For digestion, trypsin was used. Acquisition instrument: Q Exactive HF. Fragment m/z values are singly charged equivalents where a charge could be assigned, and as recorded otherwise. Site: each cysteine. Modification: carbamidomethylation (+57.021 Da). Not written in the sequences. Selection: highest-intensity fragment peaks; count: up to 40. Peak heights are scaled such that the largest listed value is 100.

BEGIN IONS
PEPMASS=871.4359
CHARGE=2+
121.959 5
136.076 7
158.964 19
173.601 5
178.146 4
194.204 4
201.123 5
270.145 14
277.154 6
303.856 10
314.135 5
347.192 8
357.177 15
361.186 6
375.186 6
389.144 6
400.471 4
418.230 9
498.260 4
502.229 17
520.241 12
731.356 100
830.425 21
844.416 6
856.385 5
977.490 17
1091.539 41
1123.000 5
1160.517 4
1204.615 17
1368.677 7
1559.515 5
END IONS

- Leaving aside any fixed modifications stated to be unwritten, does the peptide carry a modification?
  None to report.

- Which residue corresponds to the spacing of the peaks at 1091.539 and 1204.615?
  Gap: 113.076 | Match: leucine or isoleucine (L/I) | Residue mass: 113.084

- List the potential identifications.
  SSISYINFVPSEAEAK
Match confidence: firm, 99%

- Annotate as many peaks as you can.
  347.19: y(3), 418.23: y(4), 731.36: y(7), 830.43: y(8), 977.49: y(9), 1091.54: y(10), 1204.62: y(11), 375.19: b(4), 201.12: y(2)-NH3, 270.15: b(3)-H2O, 357.18: b(4)-H2O, 520.24: b(5)-H2O, 277.15: internal YI, 314.14: internal PSE, 361.19: internal NFV, 136.08: imm(Y)

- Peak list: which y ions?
  y3, y4, y7, y8, y9, y10 and y11.